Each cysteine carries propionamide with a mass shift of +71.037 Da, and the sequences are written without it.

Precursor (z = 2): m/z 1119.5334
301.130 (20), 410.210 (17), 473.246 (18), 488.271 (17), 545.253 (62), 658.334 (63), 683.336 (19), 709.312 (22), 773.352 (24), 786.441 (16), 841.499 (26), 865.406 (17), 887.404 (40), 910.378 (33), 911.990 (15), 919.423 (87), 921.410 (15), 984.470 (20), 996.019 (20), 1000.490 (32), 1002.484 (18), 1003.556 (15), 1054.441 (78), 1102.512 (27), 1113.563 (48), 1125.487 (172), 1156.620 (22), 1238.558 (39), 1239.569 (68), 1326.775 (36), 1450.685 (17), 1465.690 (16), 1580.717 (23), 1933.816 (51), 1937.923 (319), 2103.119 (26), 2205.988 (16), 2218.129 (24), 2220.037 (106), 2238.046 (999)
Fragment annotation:
b2 301.13
b4 545.25
b5 658.33
b6 773.35
b7 887.40
b8 1000.49
y9 1054.44
b9 1113.56
y10 1125.49
y11 1238.56
y13 1465.69
y14 1580.72
y17 1937.92
precursor 2238.05
Candidates, best first:
1) WNPFIDNIIASCSEDTSVR (probable, 90%)
Mods: only the fixed ones
Formula: C97H148N26O33S
Precursor error: +4.5 ppm
Intensity explained: 72%
Bonds covered: 8 of 18
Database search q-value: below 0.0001
Protein's organism: Homo sapiens
Neutral mass: 2237.052 Da

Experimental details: The sample was obtained from Homo sapiens. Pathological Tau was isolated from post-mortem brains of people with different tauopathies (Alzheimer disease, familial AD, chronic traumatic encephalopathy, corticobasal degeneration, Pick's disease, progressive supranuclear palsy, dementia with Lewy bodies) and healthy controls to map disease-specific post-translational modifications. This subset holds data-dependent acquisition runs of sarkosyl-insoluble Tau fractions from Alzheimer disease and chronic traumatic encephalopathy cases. Proteolytic enzyme: trypsin. Run on timsTOF Pro.